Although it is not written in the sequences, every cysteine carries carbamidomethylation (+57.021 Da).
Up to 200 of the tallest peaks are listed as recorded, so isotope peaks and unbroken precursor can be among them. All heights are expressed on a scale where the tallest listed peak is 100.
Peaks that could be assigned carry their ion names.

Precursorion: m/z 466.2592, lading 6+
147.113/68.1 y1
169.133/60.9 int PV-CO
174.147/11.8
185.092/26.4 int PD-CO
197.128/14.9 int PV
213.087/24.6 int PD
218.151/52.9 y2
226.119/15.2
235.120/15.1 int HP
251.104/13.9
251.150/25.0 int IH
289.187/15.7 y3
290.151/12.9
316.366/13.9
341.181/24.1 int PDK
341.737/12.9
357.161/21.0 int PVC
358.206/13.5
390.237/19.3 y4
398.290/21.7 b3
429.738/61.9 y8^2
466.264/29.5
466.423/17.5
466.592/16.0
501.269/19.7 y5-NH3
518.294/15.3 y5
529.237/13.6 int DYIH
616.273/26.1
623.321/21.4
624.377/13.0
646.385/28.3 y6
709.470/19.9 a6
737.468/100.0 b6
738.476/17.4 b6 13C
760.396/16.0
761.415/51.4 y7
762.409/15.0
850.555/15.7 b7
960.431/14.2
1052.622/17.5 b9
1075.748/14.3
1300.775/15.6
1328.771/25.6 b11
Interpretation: LKRPIELSDYIHPVCLPDKQTAAK
Confidence: very high, 99%
Modifications: only the fixed ones
Elemental formula: C125H206N34O36S
Calculated monoisotopic mass: 2791.5055 Da
Precursor error: +2.2 ppm
Matched intensity: 73%
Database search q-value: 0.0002
Protein: Prothrombin (F2, P00735)
Order not fixed by the main ion series: L1-R3, P4-E6, S8-D9, Y10-I11, H12-L16

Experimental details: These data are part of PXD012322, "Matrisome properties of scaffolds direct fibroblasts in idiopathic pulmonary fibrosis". Organism: Homo sapiens. Conditions of this sample: clinical group: healthy. Proteins were cut into peptides with trypsin. Instrument used: Q Exactive. Fragmentation used: HCD.